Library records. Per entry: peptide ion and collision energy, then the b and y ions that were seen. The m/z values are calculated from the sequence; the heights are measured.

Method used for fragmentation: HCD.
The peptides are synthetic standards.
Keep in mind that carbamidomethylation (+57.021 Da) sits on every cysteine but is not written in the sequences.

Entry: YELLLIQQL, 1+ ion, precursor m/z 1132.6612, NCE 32
132.102	20	y1
260.160	150	y2
293.113	440	b2
388.219	80	y3
406.197	999	b3
519.281	829	b4
632.365	480	b5
745.449	90	b6

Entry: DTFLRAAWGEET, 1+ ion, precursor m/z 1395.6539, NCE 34
217.082	40	b2
364.150	320	b3
477.234	160	b4
621.251	140	y5
633.336	509	b5
704.373	110	b6
763.326	40	y7
775.410	120	b7
919.427	90	y8
961.489	80	b8
1018.510	50	b9
1032.511	90	y9
1147.553	300	b10
1179.579	160	y10
1276.596	340	b11
1280.627	999	y11

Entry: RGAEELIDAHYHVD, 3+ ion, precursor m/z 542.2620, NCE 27
134.045	130	y1
233.113	250	y2
328.672	50	b6++
335.651	120	y5++
370.172	60	y3
371.169	350	y6++
385.214	50	b7++
414.210	70	b4
428.683	160	y7++
442.727	30	b8++
485.225	120	y8++
533.235	130	y4
541.767	380	y9++
543.252	500	b5
546.775	170	b10++
628.307	210	b11++
656.336	829	b6
670.294	120	y5
696.836	999	b12++
741.331	120	y6
769.420	90	b7
856.358	420	y7
884.447	300	b8
955.484	90	b9
969.442	100	y8
1255.607	30	b11